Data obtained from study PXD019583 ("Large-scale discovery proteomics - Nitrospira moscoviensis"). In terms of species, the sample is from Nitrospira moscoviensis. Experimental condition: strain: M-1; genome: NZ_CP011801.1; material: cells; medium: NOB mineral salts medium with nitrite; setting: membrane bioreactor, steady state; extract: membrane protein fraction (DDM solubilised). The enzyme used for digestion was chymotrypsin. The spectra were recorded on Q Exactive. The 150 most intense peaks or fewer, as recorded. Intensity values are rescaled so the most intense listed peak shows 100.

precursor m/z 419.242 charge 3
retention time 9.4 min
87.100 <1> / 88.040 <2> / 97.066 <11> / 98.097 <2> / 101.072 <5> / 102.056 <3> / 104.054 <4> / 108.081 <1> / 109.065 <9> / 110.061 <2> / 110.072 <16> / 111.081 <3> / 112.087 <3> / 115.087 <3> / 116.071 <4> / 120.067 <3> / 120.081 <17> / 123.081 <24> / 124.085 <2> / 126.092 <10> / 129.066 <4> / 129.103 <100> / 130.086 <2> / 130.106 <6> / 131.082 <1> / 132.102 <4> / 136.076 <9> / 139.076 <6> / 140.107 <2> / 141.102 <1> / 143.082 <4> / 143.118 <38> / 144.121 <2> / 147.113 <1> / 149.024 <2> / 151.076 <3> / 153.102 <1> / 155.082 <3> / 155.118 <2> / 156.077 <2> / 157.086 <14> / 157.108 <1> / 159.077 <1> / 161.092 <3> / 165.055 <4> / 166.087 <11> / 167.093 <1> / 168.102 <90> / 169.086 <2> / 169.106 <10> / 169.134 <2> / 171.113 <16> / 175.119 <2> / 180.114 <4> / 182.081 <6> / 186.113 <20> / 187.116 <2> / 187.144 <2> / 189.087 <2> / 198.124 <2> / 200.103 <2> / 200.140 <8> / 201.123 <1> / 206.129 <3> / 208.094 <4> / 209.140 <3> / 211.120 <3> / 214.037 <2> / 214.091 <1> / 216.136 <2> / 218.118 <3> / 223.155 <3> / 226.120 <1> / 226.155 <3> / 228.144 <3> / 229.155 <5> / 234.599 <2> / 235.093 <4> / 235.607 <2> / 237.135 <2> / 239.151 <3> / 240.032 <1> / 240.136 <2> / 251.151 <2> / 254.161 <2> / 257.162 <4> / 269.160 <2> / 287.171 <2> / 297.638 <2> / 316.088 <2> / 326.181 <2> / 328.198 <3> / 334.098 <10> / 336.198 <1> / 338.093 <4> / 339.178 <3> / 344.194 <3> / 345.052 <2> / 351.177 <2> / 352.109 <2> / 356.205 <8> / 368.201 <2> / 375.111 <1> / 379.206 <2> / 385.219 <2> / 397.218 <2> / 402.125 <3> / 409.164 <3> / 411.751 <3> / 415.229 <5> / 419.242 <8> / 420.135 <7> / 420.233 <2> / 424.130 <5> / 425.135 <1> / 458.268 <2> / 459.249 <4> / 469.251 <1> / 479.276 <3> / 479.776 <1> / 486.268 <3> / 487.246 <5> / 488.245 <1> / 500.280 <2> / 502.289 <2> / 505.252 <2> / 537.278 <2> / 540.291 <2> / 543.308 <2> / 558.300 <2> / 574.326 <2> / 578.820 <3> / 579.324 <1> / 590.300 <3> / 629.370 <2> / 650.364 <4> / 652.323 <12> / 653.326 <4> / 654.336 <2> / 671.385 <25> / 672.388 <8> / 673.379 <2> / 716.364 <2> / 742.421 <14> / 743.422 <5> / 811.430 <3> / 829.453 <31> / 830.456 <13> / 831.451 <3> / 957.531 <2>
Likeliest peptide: VAGAKSAPNRTAL
Confidence: 99%
Other possibilities: n/a
Modified residues: none | Molecular formula: C53H94N18O17 | Calculated mass: 1254.7044 Da | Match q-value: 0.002 | Taxon: Nitrospira moscoviensis | Order not fixed by the main ion series: G3-A4, N9-A12
Assignments: 132.102 y1, 574.326 y5, 671.385 y6, 336.198 y6^2+, 742.421 y7, 829.453 y8, 415.229 y8^2+, 479.276 y9^2+, 543.308 y11^2+, 578.820 y12^2+, 171.113 b2, 153.102 b2-H2O, 143.118 a2, 200.140 a3, 419.242 p^3+, 200.103 int(AGA), 257.162 int(GAK), 269.160 int(AKS-H2O), 287.171 int(AKS), 328.198 int(AGAK), 344.194 int(GAKS), 368.201 int(PNR), 469.251 int(PNRT), 540.291 int(PNRTA), 112.087 Imm-R-NH3, 144.121 a2 isotope, 479.776 y9^2+ isotope, 579.324 y12^2+ isotope, 672.388 y6 isotope, 743.422 y7 isotope, 830.456 y8 isotope